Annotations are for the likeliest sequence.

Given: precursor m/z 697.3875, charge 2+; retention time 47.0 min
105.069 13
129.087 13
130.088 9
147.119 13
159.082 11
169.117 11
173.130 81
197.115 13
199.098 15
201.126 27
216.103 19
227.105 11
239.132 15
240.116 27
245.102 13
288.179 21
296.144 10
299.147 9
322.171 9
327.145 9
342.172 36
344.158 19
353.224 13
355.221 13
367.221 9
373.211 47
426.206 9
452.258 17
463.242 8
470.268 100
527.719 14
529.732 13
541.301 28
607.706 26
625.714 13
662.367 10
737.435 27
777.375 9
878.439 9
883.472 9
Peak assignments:
* 373.21 = y3
* 470.27 = y4
* 541.30 = y5
* 201.13 = b2
* 130.09 = y1-NH3
* 452.26 = y4-H2O
* 173.13 = a2
* 344.16 = internal SQQ
Candidates: {"SLSQQLPVAPPEK": 0.90}
PTMs: none | Explained intensity: 42% | Backbone bonds with an ion: 4 of 12 | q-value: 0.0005 | Protein match: Molybdopterin molybdenumtransferase (Cgl0883, Q8NS03) | Protein positions: 66-78 | Taxon: Corynebacterium glutamicum | Measured neutral mass: 1392.760 Da | Order taken from the database: S1-L2, S3-V8, P11-K13

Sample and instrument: Sample source (organism): Corynebacterium glutamicum ATCC 13032. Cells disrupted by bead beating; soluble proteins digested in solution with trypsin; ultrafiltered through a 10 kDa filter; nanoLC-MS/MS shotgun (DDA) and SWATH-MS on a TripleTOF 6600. Conditions of this sample: strain: ATCC 13032; genotype: wild type; material: cells; medium: glucose minimal medium; time: late exponential phase; treatment: regular iron; dose: 36 µM iron. Digestion of the proteins employed trypsin. Acquisition was done on TripleTOF 6600.